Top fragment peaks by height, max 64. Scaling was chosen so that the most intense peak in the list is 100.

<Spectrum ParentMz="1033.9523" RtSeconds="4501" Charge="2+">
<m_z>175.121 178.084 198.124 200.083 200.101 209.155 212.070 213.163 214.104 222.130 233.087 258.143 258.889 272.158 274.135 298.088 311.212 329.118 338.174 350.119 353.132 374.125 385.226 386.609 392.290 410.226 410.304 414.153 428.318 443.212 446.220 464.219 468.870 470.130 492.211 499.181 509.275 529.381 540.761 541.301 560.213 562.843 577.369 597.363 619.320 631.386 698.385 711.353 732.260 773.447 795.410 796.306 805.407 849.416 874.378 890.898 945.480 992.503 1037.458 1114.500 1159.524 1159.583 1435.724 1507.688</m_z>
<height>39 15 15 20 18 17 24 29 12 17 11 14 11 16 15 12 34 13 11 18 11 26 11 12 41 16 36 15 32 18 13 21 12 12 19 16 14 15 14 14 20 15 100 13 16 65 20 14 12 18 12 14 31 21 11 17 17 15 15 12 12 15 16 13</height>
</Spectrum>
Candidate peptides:
1) QSDQTNWESWVLEDSSR (prob. 65%)
2) SSGSPYGGGYGSGGGSGGYGSRR (prob. 10%)
3) none of these (prob. 25%)
More than one sequence is compatible with the scan.
What each peak is (best match): 175.12 is y1 | 464.22 is y4 | 805.41 is y7 | 1507.69 is y12

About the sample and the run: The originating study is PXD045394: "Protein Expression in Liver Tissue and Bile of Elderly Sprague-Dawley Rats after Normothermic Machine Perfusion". Species of origin: Rattus norvegicus. Proteolytic enzyme: trypsin. Mass spectrometer: impact II.